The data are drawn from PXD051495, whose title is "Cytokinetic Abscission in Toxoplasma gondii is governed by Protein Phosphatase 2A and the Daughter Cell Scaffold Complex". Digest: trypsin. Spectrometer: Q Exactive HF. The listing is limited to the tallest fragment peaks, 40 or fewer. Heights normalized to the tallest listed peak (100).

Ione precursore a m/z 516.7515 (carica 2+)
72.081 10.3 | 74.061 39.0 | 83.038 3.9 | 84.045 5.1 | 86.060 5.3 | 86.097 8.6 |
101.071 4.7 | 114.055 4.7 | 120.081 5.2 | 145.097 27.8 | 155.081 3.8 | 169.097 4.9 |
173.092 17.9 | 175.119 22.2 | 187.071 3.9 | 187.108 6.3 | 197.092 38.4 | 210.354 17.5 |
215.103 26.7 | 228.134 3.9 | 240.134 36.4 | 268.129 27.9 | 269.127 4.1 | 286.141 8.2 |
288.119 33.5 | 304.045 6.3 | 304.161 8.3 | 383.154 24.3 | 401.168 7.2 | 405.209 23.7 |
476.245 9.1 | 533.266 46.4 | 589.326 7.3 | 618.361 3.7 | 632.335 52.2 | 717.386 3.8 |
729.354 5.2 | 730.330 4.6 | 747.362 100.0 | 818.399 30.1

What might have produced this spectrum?
[+42.0106]-ATADVQTER (confidence 99%)

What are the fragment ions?
y1: 175.119
y2: 304.161
y3: 405.209
y4: 533.266
y5: 632.335
y6: 747.362
y7: 818.399
b1: 114.055
b2: 215.103
b3: 286.141
b4: 401.168
y6-NH3: 730.330
b2-H2O: 197.092
b3-H2O: 268.129
b4-H2O: 383.154
a1: 86.060
a2: 187.108
internal-TA-CO: 145.097
internal-TA-H2O: 155.081
internal-TA: 173.092
internal-AD: 187.071
internal-VQ: 228.134
internal-TAD: 288.119
V immonium: 72.081
T immonium: 74.061
E-H2O immonium: 84.045
Q immonium: 101.071

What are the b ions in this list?
b1, b2, b3 and b4.